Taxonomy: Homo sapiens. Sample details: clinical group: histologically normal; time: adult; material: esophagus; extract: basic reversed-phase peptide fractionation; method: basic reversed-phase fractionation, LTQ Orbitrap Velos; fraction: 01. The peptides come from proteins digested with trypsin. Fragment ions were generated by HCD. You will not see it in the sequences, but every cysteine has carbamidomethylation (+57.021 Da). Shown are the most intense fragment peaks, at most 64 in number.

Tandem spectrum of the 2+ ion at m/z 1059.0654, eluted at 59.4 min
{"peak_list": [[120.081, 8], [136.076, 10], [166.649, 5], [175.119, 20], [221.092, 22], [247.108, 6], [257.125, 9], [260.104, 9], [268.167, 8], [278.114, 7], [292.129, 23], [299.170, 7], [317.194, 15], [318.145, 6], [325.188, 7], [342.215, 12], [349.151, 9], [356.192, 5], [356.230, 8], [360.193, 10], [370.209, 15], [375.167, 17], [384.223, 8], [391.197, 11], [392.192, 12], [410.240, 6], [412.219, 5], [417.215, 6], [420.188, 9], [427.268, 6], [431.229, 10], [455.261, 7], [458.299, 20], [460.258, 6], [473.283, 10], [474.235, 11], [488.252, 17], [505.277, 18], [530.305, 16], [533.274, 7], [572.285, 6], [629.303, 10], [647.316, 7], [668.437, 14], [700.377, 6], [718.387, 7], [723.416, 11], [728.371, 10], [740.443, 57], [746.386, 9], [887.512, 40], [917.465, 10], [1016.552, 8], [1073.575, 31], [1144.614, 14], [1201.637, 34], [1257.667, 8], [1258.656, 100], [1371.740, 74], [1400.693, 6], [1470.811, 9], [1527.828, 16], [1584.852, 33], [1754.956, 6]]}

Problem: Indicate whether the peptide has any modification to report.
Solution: Yes. Modification list: deamidation on Q15.

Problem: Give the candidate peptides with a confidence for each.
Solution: YGAAGLGGVLGGAGQ[Deamidated]FPLGGVAAR
Confidence: 99%

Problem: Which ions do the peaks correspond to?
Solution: 175.12: y1 +R, 317.19: y3 +AA, 473.28: y5 +GV, 530.31: y6 +G, 740.44: y8 +PL, 887.51: y9 +F, 1016.55: y10 +Q[Deamidated], 1073.58: y11 +G, 1144.61: y12 +A, 1201.64: y13 +G, 1258.66: y14 +G, 1371.74: y15 +L, 1470.81: y16 +V, 1527.83: y17 +G, 1584.85: y18 +G, 1754.96: y20 +GL, 221.09: b2 +YG, 292.13: b3 +A, 420.19: b5 +AG, 533.27: b6 +L, 647.32: b8 +GG, 746.39: b9 +V, 723.42: y8-NH3, 572.29: b7-H2O, 629.30: b8-H2O, 728.37: b9-H2O, 392.19: a5, 505.28: a6, 718.39: a9, 257.13: GAAG internal, 268.17: PLG internal, 299.17: AGLG internal, 325.19: PLGG internal, 120.08: immonium F, 136.08: immonium Y

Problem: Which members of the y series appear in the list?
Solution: y1, y3, y5, y6, y8, y9, y10, y11, y12, y13, y14, y15, y16, y17, y18 and y20.

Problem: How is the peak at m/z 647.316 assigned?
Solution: Peak at m/z 647.316, assigned b8: the first 8 residues (YGAAGLGG), charge 1+.

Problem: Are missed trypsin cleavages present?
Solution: No missed sites.

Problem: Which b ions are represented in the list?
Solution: b2, b3, b5, b6, b8 and b9.